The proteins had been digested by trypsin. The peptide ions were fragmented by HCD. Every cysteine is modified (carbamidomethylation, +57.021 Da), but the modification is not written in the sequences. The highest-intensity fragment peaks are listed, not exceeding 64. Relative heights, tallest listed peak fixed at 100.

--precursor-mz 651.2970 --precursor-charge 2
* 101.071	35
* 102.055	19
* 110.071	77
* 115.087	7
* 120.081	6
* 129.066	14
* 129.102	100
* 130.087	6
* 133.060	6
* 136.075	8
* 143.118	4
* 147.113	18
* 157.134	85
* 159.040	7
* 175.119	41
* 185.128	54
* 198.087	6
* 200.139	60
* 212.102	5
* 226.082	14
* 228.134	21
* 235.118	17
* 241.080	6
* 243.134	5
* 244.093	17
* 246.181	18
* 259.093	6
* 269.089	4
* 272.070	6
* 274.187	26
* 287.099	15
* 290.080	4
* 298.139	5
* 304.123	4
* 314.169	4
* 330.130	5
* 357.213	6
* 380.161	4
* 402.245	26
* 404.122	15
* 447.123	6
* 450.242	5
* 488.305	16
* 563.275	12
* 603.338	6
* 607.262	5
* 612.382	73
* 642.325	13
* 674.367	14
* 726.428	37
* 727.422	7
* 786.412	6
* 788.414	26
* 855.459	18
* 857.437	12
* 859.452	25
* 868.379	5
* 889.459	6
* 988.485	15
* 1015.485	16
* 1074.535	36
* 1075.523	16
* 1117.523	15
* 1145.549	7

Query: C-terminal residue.
Arginine (R)

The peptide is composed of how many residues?
10 amino acid residues.

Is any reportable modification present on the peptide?
Yes - carbamylation on the N-terminus.

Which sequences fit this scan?
[+43.0058]-DQCENPIQVR
Confidence: 99%

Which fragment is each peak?
101.071 imm(Q), 102.055 imm(E), 159.040 b1, 175.119 y1, 269.089 b2-H2O, 274.187 y2, 287.099 b2, 402.245 y3, 404.122 CEN internal, 447.123 b3, 563.275 y9-H2O 2+, 612.382 y5, 726.428 y6, 855.459 y7, 1015.485 y8

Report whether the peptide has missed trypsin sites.
It has none.

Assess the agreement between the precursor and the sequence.
The error is -2.7 ppm relative to the theoretical m/z of 651.2988.